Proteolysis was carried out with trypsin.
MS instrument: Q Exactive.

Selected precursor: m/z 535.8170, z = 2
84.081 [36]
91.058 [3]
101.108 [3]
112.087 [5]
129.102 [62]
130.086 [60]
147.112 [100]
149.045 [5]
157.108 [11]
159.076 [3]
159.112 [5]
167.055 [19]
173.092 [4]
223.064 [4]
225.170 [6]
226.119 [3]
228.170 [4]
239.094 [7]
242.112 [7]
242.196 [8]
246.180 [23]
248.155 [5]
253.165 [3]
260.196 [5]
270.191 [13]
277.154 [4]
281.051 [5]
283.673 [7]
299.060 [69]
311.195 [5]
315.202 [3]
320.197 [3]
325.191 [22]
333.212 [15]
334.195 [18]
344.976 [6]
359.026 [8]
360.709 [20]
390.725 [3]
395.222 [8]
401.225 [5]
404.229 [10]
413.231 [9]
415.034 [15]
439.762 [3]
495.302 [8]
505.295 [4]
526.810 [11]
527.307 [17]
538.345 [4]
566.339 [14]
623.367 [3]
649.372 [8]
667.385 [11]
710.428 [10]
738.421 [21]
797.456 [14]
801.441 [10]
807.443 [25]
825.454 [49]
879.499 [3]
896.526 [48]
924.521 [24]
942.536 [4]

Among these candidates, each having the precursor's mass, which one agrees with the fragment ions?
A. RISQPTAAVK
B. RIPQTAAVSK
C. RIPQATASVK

C, i.e. RIPQATASVK.

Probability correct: 99%
Fragment annotation:
- 84.081: immonium K-NH3
- 101.108: immonium K
- 112.087: immonium R-NH3
- 129.102: y1-H2O
- 130.086: y1-NH3
- 147.112: y1
- 159.076: internal AS
- 173.092: internal AT
- 226.119: internal PQ
- 228.170: y2-H2O
- 242.196: a2
- 246.180: y2
- 253.165: b2-NH3
- 270.191: b2
- 283.673: b5 2+
- 315.202: y3-H2O
- 325.191: b6-H2O 2+
- 333.212: y3
- 334.195: b6 2+
- 360.709: b7-H2O 2+
- 401.225: y8 2+
- 404.229: b8-H2O 2+
- 413.231: b8 2+
- 495.302: b4
- 505.295: y5
- 526.810: precursor-H2O 2+
- 527.307: precursor-NH3 2+
- 538.345: a5
- 566.339: b5
- 649.372: b6-H2O
- 667.385: b6
- 710.428: a7
- 738.421: b7
- 797.456: a8
- 801.441: y8
- 807.443: b8-H2O
- 825.454: b8
- 896.526: a9
- 924.521: b9